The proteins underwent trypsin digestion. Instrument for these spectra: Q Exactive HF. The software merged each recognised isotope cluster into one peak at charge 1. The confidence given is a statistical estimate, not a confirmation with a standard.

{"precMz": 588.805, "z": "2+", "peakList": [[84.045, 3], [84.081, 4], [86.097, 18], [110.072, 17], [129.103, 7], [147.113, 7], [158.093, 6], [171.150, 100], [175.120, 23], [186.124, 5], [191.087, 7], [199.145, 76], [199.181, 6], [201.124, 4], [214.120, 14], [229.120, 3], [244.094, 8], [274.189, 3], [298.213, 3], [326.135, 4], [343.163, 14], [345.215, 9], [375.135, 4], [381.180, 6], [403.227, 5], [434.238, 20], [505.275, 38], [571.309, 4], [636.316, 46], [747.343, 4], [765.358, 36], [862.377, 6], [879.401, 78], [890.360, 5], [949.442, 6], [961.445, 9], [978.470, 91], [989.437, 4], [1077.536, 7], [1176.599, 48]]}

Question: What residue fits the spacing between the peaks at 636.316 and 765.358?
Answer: It works out to 129.042, which fits glutamate (E) (residue mass 129.043).

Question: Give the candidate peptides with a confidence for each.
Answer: VVVNEMAGTTR (confidence 99%)

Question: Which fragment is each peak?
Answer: 84.045 is immonium E-H2O | 158.093 is y1-NH3 | 171.150 is a2 | 175.120 is y1 | 186.124 is internal-VN-CO | 199.145 is b2 | 214.120 is internal-VN | 244.094 is internal-NE | 298.213 is b3 | 343.163 is internal-VNE | 375.135 is internal-NEM | 434.238 is y4 | 505.275 is y5 | 636.316 is y6 | 747.343 is y7-H2O | 765.358 is y7 | 862.377 is y8-NH3 | 879.401 is y8 | 961.445 is y9-NH3 | 978.470 is y9 | 1077.536 is y10